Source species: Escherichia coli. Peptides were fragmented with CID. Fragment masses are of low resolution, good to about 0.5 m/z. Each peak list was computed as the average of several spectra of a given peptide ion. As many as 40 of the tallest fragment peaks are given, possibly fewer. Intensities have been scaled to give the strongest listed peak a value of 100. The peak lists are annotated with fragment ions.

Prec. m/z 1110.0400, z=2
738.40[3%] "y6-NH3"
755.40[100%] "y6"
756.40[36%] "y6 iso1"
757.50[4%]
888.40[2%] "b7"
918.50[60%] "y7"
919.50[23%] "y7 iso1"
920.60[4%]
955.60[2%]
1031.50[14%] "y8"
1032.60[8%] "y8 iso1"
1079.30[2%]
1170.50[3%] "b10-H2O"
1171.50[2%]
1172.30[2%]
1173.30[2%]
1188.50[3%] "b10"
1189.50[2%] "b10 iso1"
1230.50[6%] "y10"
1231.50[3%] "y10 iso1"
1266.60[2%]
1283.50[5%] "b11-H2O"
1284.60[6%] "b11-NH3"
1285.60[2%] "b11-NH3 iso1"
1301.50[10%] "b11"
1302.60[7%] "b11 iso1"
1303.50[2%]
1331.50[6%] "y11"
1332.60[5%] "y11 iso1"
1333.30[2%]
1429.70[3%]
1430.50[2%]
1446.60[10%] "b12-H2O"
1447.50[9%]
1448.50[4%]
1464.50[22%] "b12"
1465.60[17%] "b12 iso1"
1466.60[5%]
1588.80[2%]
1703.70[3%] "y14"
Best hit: WSELDEQTQALYPQQNLR - 0.90
Elemental formula: C97H147N27O33
Explained intensity: 88%
Bond coverage: 6 of 17